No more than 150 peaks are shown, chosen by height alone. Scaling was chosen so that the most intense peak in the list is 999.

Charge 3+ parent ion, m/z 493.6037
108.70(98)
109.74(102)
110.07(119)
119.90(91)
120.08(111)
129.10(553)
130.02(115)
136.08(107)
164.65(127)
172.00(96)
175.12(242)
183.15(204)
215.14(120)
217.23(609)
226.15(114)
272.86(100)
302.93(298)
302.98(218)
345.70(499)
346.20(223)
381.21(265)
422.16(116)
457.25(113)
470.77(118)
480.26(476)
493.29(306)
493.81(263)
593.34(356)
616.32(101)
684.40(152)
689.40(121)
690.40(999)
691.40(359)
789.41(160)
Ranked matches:
1. KKDGSSSVPLSFAR (0.90)
Molecular formula: C64H107N19O21
Theoretical neutral mass: 1477.7889 Da
Mass error: +0.3 ppm
Intensity explained: 45%
Bonds covered: 4 of 13
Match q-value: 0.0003
From protein: Nucleolar MIF4G domain-containing protein 1 (NOM1, Q5C9Z4)
Position in protein: 200-213
Order not fixed by the main ion series: D3-V8, P9-L10, S11-A13
Labelled peaks: 120.08 [F immonium], 129.10 [b2^2+], 175.12 [y1], 345.70 [y6^2+], 346.20 [y6^2+ iso1], 480.26 [y4], 690.40 [y6], 691.40 [y6 iso1], 789.41 [b8]

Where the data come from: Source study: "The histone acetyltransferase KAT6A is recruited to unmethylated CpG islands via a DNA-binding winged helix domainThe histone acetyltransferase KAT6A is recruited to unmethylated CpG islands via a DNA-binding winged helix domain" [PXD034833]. The material is from Homo sapiens. Recorded for this sample: strain: HEK293; material: cells; extract: FLAG immunoprecipitation. Digestion was done with trypsin. Fragment spectra were generated by HCD and measured on Q Exactive HF.